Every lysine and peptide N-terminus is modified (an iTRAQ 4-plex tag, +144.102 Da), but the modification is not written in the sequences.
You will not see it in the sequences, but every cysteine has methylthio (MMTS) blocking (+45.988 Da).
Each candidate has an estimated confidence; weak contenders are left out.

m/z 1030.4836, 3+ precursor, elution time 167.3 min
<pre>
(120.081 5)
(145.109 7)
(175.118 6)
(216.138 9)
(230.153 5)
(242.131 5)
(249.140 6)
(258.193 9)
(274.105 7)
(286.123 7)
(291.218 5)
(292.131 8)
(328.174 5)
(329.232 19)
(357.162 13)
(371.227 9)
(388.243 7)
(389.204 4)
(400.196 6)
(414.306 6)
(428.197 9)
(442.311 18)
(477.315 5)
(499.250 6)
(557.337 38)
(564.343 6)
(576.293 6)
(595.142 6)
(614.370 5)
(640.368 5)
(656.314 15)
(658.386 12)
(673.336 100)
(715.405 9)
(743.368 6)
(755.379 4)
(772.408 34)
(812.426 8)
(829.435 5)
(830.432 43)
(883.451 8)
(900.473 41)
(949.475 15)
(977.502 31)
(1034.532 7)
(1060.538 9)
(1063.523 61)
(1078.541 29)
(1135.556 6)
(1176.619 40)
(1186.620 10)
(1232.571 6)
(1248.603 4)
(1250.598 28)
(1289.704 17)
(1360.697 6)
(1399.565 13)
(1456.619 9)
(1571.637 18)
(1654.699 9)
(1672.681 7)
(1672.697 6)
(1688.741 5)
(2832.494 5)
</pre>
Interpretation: ALLDTGDFTGDCGDTQLLYQVPGMAAAR
Match confidence: very high, 99%
Molecular formula: C129[13C]3H209N34[15N]O44S3
Theoretical neutral mass: 3088.4426 Da
Precursor mass error: -4.4 ppm
Share of listed intensity explained: 75%
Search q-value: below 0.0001
Protein's organism: Acidithiobacillus ferrooxidans
Neutral mass: 3088.429 Da
Interpreted peaks:
<pre>
(120.081 5) (F immonium)
(145.109 7) (whole tag)
(175.118 6) (y1)
(216.138 9) (?)
(230.153 5) (?)
(242.131 5) (?)
(249.140 6) (?)
(258.193 9) (?)
(274.105 7) (?)
(286.123 7) (int PGM)
(291.218 5) (?)
(292.131 8) (?)
(328.174 5) (?)
(329.232 19) (b2)
(357.162 13) (?)
(371.227 9) (?)
(388.243 7) (?)
(389.204 4) (?)
(400.196 6) (?)
(414.306 6) (?)
(428.197 9) (int PGMAA)
(442.311 18) (b3)
(477.315 5) (?)
(499.250 6) (?)
(557.337 38) (b4)
(564.343 6) (?)
(576.293 6) (y6)
(595.142 6) (?)
(614.370 5) (?)
(640.368 5) (b5-18)
(656.314 15) (y7-17)
(658.386 12) (b5)
(673.336 100) (y7)
(715.405 9) (b6)
(743.368 6) (?)
(755.379 4) (y8-17)
(772.408 34) (y8)
(812.426 8) (b7-18)
(829.435 5) (?)
(830.432 43) (b7)
(883.451 8) (y9-17)
(900.473 41) (y9)
(949.475 15) (?)
(977.502 31) (b8)
(1034.532 7) (?)
(1060.538 9) (b9-18)
(1063.523 61) (y10)
(1078.541 29) (b9)
(1135.556 6) (b10)
(1176.619 40) (y11)
(1186.620 10) (?)
(1232.571 6) (b11-18)
(1248.603 4) (?)
(1250.598 28) (b11)
(1289.704 17) (y12)
(1360.697 6) (?)
(1399.565 13) (?)
(1456.619 9) (b13)
(1571.637 18) (b14)
(1654.699 9) (b15-18)
(1672.681 7) (?)
(1672.697 6) (b15)
(1688.741 5) (?)
(2832.494 5) (?)
</pre>

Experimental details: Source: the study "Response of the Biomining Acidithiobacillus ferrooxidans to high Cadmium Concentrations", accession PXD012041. Organism of origin: Acidithiobacillus ferrooxidans ATCC 53993. Experimental condition: strain: ATCC 53993; material: cells; itraq mix: control (114), adapted to 100 mM CdSO4 (115), 60 min shock in 75 mM CdSO4 (116). The protein sample was treated with trypsin for digestion. Acquisition was done on TripleTOF 5600.